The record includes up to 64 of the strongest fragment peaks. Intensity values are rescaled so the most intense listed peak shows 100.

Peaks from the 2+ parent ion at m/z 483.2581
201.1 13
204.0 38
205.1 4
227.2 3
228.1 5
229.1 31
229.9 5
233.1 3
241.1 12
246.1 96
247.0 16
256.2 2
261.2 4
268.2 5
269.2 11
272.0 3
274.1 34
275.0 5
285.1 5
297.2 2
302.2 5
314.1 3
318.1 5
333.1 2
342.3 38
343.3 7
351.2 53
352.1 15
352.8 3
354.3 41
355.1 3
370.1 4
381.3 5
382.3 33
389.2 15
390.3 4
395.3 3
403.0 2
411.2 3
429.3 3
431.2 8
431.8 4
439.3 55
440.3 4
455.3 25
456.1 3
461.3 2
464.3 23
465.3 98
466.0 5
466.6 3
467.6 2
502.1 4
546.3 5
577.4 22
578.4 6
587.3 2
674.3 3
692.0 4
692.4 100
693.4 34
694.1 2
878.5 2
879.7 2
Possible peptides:
  SWDLLFGK [confident, 99%]
Modifications: none; Molecular formula: C47H68N10O12; Calculated mass: 964.5018 Da; Precursor mass error: -0.2 ppm; Bond coverage: 6 of 7; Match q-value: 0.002
Identified fragments: 204.0 y2; 246.1 a2; 274.1 b2; 351.2 y3; 352.1 y3 M+1; 389.2 b3; 390.3 b3 M+1; 464.3 y4; 577.4 y5; 578.4 y5 M+1; 587.3 a5; 692.4 y6; 693.4 y6 M+1; 878.5 y7

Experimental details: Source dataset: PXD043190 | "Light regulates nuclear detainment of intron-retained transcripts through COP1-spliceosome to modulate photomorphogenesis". Sample species: Arabidopsis thaliana. Conditions of this sample: genotype: DCS6 overexpression (YFP tag); treatment: immunoprecipitation bait DCS6 (YFP tag). Enzymatic digestion was performed using trypsin. The instrument in this experiment was Orbitrap Fusion; ions were fragmented by HCD. Low-resolution MS/MS; allow 0.5 m/z on fragment masses.